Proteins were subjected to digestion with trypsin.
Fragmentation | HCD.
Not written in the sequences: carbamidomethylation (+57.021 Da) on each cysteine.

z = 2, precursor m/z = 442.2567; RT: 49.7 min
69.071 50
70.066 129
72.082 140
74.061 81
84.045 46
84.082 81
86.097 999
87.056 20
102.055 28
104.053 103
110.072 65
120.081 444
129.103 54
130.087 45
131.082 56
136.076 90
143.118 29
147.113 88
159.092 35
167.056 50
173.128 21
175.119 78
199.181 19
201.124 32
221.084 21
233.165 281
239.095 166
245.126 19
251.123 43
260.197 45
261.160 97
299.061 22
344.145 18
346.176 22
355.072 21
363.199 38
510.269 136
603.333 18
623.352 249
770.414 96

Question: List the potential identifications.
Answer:
- IFLFTSR - very high

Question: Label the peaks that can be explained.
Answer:
mz,ion
74.061,T immonium
86.097,L/I immonium
120.081,F immonium
175.119,y1
233.165,a2
245.126,y2-17
261.160,b2
346.176,y3-17
363.199,y3
510.269,y4
623.352,y5
770.414,y6

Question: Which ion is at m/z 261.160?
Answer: The identity of the m/z 261.160 peak is b2: the first 2 residues (IF), charge 1+.